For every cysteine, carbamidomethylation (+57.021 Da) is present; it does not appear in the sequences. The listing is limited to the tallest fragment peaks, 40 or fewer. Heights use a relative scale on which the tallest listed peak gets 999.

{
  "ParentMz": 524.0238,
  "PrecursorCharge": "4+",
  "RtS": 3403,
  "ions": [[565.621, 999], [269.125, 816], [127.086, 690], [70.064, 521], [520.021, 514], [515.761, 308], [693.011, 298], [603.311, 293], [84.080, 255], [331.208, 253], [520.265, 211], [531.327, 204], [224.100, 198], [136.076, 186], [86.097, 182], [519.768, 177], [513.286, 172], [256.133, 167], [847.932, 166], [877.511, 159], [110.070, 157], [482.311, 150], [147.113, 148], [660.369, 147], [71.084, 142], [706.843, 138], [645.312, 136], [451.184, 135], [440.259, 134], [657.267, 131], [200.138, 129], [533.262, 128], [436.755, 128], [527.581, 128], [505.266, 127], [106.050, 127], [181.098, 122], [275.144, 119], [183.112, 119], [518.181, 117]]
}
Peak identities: nothing assigned
Top hit: no peptide assigned

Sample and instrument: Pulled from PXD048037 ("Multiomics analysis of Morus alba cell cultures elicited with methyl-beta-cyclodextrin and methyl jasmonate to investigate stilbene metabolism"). Species of origin: Morus alba. Sample details: material: suspension culture cells; extract: total protein, phenol extraction, tryptic digest. For digestion, trypsin was used. Mass spectrometer 6550 iFunnel Q-TOF LC/MS, fragmentation CID.